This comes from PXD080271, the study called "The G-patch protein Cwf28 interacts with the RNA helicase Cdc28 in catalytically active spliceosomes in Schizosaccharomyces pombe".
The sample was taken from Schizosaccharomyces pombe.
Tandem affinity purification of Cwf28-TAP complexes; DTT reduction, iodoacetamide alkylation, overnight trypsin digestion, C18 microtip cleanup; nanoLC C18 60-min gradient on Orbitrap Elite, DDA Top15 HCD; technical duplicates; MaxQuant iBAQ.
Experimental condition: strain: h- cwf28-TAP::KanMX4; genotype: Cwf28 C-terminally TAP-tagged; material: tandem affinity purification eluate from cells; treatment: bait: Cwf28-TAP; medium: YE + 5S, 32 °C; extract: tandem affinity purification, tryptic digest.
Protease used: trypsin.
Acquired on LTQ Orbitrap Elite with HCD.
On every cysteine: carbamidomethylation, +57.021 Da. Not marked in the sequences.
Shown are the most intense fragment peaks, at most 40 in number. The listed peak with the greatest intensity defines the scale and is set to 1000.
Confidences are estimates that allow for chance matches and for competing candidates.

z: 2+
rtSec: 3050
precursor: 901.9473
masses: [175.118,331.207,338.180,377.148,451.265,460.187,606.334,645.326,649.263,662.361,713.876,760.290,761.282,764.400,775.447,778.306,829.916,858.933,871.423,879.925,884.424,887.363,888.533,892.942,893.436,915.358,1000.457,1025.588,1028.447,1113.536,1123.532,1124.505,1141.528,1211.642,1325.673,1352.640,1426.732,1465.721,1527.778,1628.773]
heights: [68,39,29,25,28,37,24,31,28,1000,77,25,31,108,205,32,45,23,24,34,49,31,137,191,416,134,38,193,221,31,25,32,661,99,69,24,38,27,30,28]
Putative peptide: SGMTTNGEHLIPNLYR (high)
Mass error: +1.1 ppm | Intensity explained: 96% | Precursor neutral mass: 1801.880 Da | Order not shown by the fragments: S1-G2, P12-N13
Marked peaks: y1 175.12, y2 338.18, y3 451.27, y5 662.36, y6 775.45, y7 888.53, y8 1025.59, y10 1211.64, y10²⁺ 606.33, y11 1325.67, y12 1426.73, y12²⁺ 713.88, y13 1527.78, y13²⁺ 764.40, y14²⁺ 829.92, b4 377.15, b7 649.26, b8 778.31, b9 915.36, b10 1028.45, b11 1141.53, b13 1352.64, b14 1465.72, b15 1628.77, y5-NH3 645.33, b5-H2O 460.19, b8-H2O 760.29, b8-NH3 761.28, b11-H2O 1123.53, b11-NH3 1124.51, a9 887.36, a10 1000.46, a11 1113.54, parent-H2O²⁺ 892.94, parent-NH3²⁺ 893.44